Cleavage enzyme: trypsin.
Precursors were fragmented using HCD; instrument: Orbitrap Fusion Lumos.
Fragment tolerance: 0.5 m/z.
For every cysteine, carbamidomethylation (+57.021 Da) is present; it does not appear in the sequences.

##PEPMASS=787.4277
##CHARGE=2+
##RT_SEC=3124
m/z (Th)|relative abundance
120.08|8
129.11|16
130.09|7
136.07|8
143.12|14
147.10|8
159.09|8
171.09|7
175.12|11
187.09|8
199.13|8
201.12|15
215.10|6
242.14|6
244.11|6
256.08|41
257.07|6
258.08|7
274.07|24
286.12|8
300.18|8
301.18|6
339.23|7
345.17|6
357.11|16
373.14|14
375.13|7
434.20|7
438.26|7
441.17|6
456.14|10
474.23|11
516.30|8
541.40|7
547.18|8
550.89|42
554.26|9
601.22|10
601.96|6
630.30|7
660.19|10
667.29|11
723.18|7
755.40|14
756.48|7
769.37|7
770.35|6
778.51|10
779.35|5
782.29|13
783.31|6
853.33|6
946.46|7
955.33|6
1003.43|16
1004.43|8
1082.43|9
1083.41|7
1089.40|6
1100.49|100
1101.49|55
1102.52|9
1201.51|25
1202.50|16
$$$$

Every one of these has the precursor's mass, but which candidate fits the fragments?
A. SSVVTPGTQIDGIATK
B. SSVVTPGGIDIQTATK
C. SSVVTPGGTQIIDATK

C, that is, SSVVTPGGTQIIDATK.

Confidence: 99%
Ion assignments: {"y1-H2O": 129.11, "y1 or a2": 147.10, "b2": 175.12, "b3-H2O": 256.08, "b3": 274.07, "a4": 345.17, "b4": 373.14, "y4": 434.20, "b5-H2O": 456.14, "b5": 474.23, "y5": 547.18, "y11^2": 550.89, "y12^2": 601.22, "y6": 660.19, "b8-H2O": 667.29, "p-H2O^2": 778.51, "y9": 946.46, "y10": 1003.43, "y10 13C": 1004.43, "y11-H2O": 1082.43, "y11": 1100.49, "y11 13C": 1101.49, "y12": 1201.51, "y12 13C": 1202.50}